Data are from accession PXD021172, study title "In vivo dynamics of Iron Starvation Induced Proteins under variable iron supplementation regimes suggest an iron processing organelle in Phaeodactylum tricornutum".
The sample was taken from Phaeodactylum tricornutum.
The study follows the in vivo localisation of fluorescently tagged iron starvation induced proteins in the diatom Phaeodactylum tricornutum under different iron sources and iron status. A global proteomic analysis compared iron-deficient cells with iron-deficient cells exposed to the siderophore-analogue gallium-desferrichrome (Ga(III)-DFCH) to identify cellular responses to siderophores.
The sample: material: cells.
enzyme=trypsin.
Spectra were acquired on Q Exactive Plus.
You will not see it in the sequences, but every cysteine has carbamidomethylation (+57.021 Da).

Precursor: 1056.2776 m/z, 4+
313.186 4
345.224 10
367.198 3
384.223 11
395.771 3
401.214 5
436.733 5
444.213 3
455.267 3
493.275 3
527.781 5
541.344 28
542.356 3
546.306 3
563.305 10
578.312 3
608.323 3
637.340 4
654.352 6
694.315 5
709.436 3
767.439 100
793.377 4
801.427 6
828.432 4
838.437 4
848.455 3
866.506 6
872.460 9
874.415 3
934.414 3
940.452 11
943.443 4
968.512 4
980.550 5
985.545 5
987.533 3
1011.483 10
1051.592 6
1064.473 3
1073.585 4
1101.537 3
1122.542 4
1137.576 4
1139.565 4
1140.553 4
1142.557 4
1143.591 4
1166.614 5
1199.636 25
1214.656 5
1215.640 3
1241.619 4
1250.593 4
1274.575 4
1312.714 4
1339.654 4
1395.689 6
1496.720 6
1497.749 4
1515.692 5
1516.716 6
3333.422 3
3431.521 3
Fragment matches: 345.224 y3 +VAR, 541.344 y5 +PV, 767.439 y7 +PE, 866.506 y8 +V, 980.550 y9 +N, 1051.592 y10 +A, 1166.614 y11 +D, 1395.689 y13 +DN, 1496.720 y14 +T, 313.186 b3 +QAL, 384.223 b4 +A, 654.352 b7 +AQA, 801.427 b8 +F, 872.460 b9 +A, 985.545 b10 +L, 1214.656 b13 +SAA, 367.198 b4-NH3, 968.512 b10-NH3
Top candidate: QALAAQAFALSAAYDSAIATWFSEQLTDNDANVPEPVVAR - 90%
Calculated monoisotopic mass: 4221.0655 Da | Error: +3.7 ppm | Bond coverage: 16 of 39 | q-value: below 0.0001 | From protein: MGS-like domain-containing protein (PHATRDRAFT_23429, B7GBN9) | Protein's organism: Phaeodactylum tricornutum | Stretches of unproven order: Q1-L3, A5-A7, S11-A13, Y14-L26, D28-N29, P34-E35, P36-V37, V38-R40